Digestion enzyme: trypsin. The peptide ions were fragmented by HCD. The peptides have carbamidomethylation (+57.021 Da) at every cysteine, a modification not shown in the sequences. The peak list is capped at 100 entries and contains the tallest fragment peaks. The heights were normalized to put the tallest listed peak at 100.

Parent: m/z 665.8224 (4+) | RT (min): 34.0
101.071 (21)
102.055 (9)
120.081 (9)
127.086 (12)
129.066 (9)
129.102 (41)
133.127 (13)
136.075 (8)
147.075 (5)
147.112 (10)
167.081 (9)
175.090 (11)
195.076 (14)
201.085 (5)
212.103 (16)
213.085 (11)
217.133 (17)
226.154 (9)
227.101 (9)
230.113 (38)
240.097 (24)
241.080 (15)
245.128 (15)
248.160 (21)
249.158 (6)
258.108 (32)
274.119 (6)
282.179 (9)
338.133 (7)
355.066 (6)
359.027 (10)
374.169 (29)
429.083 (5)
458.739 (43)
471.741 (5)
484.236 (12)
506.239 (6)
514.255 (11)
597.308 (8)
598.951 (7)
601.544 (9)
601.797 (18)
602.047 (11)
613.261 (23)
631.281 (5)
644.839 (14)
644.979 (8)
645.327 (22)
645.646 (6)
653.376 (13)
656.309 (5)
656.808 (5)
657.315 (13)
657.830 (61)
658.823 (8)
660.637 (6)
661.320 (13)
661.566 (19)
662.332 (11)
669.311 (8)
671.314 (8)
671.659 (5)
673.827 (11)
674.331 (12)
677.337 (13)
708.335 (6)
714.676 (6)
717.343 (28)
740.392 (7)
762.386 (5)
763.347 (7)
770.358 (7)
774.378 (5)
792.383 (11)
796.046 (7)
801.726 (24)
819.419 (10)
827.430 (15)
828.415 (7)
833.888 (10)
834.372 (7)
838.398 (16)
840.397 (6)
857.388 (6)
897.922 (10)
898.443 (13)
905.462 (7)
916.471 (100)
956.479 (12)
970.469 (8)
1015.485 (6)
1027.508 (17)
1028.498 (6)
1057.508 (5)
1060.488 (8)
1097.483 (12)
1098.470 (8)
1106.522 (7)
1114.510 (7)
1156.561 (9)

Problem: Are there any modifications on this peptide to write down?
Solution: No modifications to list.

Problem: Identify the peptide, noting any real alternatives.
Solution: QEPFEPKEEISGSGTQPGGAKEETK [secure, 99%]

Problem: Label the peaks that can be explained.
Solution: 916.471 is y9, 458.739 is y9²⁺, 129.102 is y1-H2O, 230.113 is a2, 258.108 is b2, 374.169 is internal EPF, 717.343 is y15²⁺, 240.097 is b2-H2O, 801.726 is y23³⁺, 613.261 is b5-H2O, 645.327 is y13²⁺, 248.160 is y2, 101.071 is a1, 661.566 is p-NH3⁴⁺, 601.797 is y12²⁺, 217.133 is internal PF-CO, 1027.508 is y10-NH3, 212.103 is internal PGG, 838.398 is y17²⁺, 245.128 is internal PF, 241.080 is b2-NH3, 677.337 is y20³⁺, 661.320 is p-H2O⁴⁺, 484.236 is internal EPKE, 674.331 is y14²⁺ 13C, 1097.483 is b9-NH3, 514.255 is y10-NH3²⁺, 673.827 is y14²⁺, 147.112 is y1, 819.419 is y8, 601.544 is y23⁴⁺, 226.154 is internal PK, 129.066 is internal GA, 102.055 is imm(E), 227.101 is internal EP, 120.081 is imm(F), 644.979 is y19³⁺, 338.133 is b3-NH3, 1114.510 is b9, 708.335 is y15-H2O²⁺, 506.239 is y4, 762.386 is y7